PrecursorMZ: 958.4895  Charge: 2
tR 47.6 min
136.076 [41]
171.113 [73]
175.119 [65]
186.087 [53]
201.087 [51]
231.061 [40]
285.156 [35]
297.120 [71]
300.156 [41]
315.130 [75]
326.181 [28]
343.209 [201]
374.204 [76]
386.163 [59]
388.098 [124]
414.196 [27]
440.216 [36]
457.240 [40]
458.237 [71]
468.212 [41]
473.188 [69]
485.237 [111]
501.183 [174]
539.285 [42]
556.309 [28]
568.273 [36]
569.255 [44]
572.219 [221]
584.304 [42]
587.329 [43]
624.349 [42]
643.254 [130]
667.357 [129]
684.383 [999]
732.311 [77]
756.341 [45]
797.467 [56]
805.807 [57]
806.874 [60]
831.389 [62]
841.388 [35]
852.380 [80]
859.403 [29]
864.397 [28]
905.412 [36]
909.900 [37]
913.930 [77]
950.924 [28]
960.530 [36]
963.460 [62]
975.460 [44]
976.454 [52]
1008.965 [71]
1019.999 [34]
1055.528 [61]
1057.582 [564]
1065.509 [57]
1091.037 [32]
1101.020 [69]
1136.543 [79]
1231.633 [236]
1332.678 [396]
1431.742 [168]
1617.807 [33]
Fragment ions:
- y6, 684.383
- y9, 1057.582
- y11, 1332.678
- y10, 1231.633
- y3, 343.209
- y12, 1431.742
- y6-NH3, 667.357
- b5, 485.237
- int EGQ, 315.130
- b2, 171.113
- int EGQ-H2O, 297.120
- y1, 175.119
- y7, 797.467
- int GQ, 186.087
- int AE, 201.087
- y5, 587.329
- b6, 584.304
- b3, 300.156
- imm. Y, 136.076
- b5-NH3, 468.212
- a5, 457.240
- y8, 960.530
- b8-H2O, 841.388
- int GQV, 285.156
- b8, 859.403
- y3-NH3, 326.181
- a6, 556.309
- int EGQV, 414.196
Sequence: VAEGQVTC[Propionamide]PYLPPFPAR
Estimated confidence: 90%
Alternatives: none found
PTMs: propionamide on C8 | Formula: C88H134N22O24S | Calculated mass: 1914.9662 Da | Intensity explained: 61% | Backbone bonds with an ion: 12 of 16 | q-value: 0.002 | Protein match: Large ribosomal subunit protein mL38 (MRPL38, Q96DV4) | Protein positions: 245-261

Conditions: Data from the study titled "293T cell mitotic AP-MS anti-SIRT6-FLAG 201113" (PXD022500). The sample was taken from Homo sapiens. Experimental condition: strain: HEK293T; material: cells; treatment: paclitaxel (mitotic arrest); time: mitosis; medium: DMEM with 10% fetal bovine serum; extract: anti-FLAG immunoprecipitation, in-gel digest. The enzyme used for digestion was trypsin. Instrument = Q Exactive HF; fragmentation = HCD.